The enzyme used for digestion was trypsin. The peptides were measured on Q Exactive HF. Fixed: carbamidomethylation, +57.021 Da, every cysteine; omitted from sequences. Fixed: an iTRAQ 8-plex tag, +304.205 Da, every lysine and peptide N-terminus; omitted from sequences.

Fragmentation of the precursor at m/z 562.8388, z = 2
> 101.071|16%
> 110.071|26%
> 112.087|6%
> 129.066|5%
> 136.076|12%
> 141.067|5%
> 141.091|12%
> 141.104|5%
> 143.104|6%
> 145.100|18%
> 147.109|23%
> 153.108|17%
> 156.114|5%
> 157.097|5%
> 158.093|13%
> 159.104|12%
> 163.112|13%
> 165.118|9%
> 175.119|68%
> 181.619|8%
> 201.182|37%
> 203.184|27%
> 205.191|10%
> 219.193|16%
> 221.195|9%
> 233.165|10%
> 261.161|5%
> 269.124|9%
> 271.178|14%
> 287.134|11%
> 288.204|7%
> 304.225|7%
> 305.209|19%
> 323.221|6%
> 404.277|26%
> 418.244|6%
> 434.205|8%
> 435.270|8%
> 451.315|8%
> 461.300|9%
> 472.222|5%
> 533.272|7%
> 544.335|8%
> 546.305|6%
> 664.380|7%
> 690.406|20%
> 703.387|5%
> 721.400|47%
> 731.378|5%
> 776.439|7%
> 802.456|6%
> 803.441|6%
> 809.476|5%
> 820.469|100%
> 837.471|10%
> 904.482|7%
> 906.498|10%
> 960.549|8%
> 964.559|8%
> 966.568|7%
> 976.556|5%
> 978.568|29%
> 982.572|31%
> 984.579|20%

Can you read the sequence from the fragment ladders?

The 2+ precursor at m/z 562.8388 corresponds to a neutral mass of 1123.663 Da.

For the y series, read from the C-terminus and start from water plus a proton (19.018):
y1 175.119: +156.101 = R
y2 288.204: +113.085 = L/I
y3 435.270: +147.066 = F
y5 664.380: +229.110 = a mass that would fit Q + T
y6 721.400: +57.020 = G
The last y ion falls 403.27 short of MH+, which corresponds to V with the terminal +304.21

b series, N-terminal residue first, counted from a proton (1.007):
b1 404.277: +403.270 = V with the terminal +304.21
b2 461.300: +57.023 = G
b4 690.406: +229.106 = a mass that would fit Q + T
b5 837.471: +147.065 = F
MH+ - H2O - last b ion: 269.19 = a mass that would fit L/I + R

The steps fix VG[229.106 Da]FLR, where a mass stands for residues that they leave open. L stands for leucine or isoleucine, which have the same mass.

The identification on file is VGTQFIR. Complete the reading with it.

229.106: TQ, 229.106 by calculation
The whole peptide comes to 1123.666 Da, against 1123.663 measured.

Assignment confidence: highly likely, 95%
Ions assigned: 175.119 [y1], 721.400 [y6], 404.277 [b1], 690.406 [b4], 101.071 [imm. Q], 271.178 [y2-17], 158.093 [y1-17], 287.134 [int GTQ], 837.471 [b5], 461.300 [b2], 269.124 [int GTQ-18], 435.270 [y3], 434.205 [int GTQF], 544.335 [b3-18], 288.204 [y2], 664.380 [y5], 112.087 [imm. R-17], 418.244 [y3-17], 546.305 [y4-17], 703.387 [y6-18], 809.476 [a5]